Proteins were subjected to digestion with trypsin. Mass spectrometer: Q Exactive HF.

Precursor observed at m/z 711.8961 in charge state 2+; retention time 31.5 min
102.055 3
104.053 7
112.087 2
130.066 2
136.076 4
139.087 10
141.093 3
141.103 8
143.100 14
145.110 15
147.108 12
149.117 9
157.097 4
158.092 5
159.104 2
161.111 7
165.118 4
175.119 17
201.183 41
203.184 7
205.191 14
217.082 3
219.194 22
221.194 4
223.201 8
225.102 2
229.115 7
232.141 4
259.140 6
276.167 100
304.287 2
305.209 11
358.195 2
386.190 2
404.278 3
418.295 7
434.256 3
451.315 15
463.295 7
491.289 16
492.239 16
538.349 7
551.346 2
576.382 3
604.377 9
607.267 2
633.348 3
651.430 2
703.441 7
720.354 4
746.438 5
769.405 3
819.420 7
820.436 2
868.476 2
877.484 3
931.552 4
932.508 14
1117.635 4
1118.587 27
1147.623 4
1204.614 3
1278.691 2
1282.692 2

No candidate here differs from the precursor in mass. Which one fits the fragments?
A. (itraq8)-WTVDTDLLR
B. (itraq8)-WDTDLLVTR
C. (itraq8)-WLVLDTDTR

The peptide is (itraq8)-WLVLDTDTR (C). Totals of matched b and y ions: 3 for A, 5 for B and 12 for C.

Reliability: very high
Fragment annotation: 112.09 immonium R-NH3, 158.09 y1-NH3, 175.12 y1, 259.14 y2-NH3, 276.17 y2, 463.30 a1, 491.29 b1, 492.24 y4, 576.38 a2, 604.38 b2, 607.27 y5, 703.44 b3, 720.35 y6, 819.42 y7, 931.55 b5, 932.51 y8, 1147.62 b7